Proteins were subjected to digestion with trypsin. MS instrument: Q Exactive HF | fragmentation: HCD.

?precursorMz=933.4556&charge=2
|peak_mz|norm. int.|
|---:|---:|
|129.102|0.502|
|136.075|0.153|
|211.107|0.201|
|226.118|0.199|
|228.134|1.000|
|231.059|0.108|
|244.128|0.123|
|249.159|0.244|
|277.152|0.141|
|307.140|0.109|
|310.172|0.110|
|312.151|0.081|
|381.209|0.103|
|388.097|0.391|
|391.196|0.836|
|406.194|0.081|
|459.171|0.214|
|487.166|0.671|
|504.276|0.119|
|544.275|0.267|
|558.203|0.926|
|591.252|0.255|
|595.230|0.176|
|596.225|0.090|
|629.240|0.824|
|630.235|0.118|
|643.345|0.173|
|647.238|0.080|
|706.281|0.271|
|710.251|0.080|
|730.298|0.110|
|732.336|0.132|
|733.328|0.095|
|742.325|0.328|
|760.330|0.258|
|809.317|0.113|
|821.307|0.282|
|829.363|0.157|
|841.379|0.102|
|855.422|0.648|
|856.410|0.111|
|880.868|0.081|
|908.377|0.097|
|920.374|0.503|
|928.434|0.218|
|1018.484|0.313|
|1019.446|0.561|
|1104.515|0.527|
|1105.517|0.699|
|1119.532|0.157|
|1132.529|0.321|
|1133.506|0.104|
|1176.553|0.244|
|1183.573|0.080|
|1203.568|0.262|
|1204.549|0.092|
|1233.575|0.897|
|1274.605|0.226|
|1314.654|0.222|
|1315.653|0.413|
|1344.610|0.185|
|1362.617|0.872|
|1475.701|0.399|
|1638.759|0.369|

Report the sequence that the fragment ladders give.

The precursor at m/z 933.4556, charge 2+, has a neutral mass of 1864.897 Da.

y ions in order from the C-terminus, measured from water plus a proton (19.018):
y2 310.172: +291.154 = perhaps K + Y (order unknown)
y3 381.209: +71.037 = A
y4 544.275: +163.066 = Y
y5 643.345: +99.070 = V
y7 855.422: +212.077 = perhaps D + P (order unknown)
y8 1018.484: +163.062 = Y
y9 1119.532: +101.048 = T
y10 1176.553: +57.021 = G
y11 1233.575: +57.022 = G
y12 1362.617: +129.042 = E
y13 1475.701: +113.084 = L/I
y14 1638.759: +163.058 = Y
Beyond the last y ion, up to the whole peptide (MH+): 227.14 = perhaps A + R, or K + V, or L/I + N, or Q + V (order unknown)

b ladder, starting at 1.007 for a proton, read from the N-terminus:
b2 228.134: +227.127 = perhaps A + R, or L/I + N, or Q + V (order unknown)
b3 391.196: +163.062 = Y
b4 504.276: +113.080 = L/I

These steps get as far as [227.127]YLEGGTY[212.077]VYA[291.154], leaving the gaps open. Each L may be isoleucine.

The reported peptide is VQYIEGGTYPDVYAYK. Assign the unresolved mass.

- VQ: calculated 227.127, observed 227.127
- PD: calculated 212.080, observed 212.077
- YK: calculated 291.158, observed 291.154
Total: 1864.888 Da calculated, 1864.897 Da from the precursor.

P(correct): 0.99
Fragment ions: y1-H2O 129.102 | imm(Y) 136.075 | b2-NH3 211.107 | b2 228.134 | y2 310.172 | y3 381.209 | b3 391.196 | internal YIE 406.194 | b4 504.276 | y4 544.275 | y5 643.345 | y7 855.422 | y8 1018.484 | y9 1119.532 | y10 1176.553 | y11 1233.575 | y12-H2O 1344.610 | y12 1362.617 | y13 1475.701 | y14 1638.759